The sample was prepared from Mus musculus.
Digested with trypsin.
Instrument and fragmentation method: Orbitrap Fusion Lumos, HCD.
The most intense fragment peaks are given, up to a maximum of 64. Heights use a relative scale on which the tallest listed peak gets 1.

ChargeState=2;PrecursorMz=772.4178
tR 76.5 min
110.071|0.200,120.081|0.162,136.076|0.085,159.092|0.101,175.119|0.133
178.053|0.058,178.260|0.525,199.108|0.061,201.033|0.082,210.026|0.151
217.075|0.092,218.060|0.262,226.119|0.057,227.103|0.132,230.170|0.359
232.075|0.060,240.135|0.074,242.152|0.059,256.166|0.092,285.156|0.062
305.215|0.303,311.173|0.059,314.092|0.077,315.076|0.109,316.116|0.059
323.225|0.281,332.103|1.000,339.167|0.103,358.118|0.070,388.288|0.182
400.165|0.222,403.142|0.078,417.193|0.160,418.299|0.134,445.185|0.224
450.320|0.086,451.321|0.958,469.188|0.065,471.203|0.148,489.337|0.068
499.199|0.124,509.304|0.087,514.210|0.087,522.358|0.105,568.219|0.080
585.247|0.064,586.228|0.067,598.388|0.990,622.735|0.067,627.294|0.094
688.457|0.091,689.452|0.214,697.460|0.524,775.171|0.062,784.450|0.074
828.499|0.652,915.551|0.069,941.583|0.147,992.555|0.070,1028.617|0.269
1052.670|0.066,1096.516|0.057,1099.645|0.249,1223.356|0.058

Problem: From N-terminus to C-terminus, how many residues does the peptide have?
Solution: It has 11 residues.

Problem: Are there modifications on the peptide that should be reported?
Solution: Yes, list carbamidomethylation on C1 and a TMTpro tag on K11.

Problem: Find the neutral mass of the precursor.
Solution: 1542.821 Da, calculated as (m/z − 1.00728) × 2.

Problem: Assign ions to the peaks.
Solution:
120.081 imm F
218.060 b_2
285.156 int. GNI
305.215 intact tag
314.092 b_3-18
315.076 b_3-17
332.103 b_3
417.193 a_4
445.185 b_4
451.321 y_1
499.199 b_5-17
585.247 b_6-18
586.228 b_6-17
598.388 y_2
697.460 y_3
828.499 y_4
941.583 y_5
1028.617 y_6
1099.645 y_7

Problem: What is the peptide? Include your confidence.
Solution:
1. C[Carbamidomethyl]GNIASIMVFK[TMTpro], probability 0.99

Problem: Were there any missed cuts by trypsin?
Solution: There are none.

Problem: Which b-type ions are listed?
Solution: b2, b3 and b4.